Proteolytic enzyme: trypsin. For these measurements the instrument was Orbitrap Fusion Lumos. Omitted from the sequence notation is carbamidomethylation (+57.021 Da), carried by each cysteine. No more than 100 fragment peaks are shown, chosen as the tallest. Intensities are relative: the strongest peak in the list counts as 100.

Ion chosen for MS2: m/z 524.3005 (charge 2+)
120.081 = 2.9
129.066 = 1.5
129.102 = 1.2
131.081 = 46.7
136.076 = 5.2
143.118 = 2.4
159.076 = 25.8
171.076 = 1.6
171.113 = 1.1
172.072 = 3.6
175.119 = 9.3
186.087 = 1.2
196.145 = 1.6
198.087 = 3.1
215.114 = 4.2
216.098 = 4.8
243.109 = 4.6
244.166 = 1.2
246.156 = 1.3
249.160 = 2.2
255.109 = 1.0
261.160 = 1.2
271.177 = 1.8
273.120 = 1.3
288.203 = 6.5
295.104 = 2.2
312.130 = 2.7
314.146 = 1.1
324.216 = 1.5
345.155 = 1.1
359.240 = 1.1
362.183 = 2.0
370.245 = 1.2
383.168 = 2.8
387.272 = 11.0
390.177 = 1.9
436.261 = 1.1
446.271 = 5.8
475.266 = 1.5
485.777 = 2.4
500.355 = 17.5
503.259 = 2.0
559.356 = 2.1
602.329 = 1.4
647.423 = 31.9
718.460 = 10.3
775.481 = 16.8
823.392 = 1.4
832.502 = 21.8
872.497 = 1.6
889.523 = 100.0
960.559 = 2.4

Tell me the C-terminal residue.
Arginine, R.

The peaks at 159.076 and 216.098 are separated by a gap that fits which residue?
Spacing 57.022 -> glycine (G), residue mass 57.021.

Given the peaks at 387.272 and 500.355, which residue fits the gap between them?
The interval measures 113.083 and matches leucine or isoleucine (L/I), residue mass 113.084.

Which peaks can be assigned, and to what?
175.12 y1 +R; 288.20 y2 +L; 387.27 y3 +V; 500.36 y4 +L; 647.42 y5 +F; 324.22 y5²⁺; 718.46 y6 +A; 775.48 y7 +G; 832.50 y8 +G; 889.52 y9 +G; 960.56 y10 +A; 159.08 b2 +SA; 216.10 b3 +G; 273.12 b4 +G; 271.18 y2-NH3; 370.25 y3-NH3; 872.50 y9-NH3; 198.09 b3-H2O; 255.11 b4-H2O; 312.13 b5-H2O; 383.17 b6-H2O; 131.08 a2; 129.07 internal AG; 172.07 internal GGG; 186.09 internal AGG; 243.11 internal AGGG; 261.16 internal FL; 120.08 imm F

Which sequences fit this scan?
SAGGGAFLVLR [99%]

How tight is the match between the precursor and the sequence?
The error is -0.8 ppm, given a calculated m/z of 524.3009.

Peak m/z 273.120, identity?
At m/z 273.120: b4, corresponding to the first 4 residues (SAGG), charge 1+.

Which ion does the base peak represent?
The peak at m/z 889.523 is the ion y9, which here means the last 9 residues (GGGAFLVLR), charge 1+.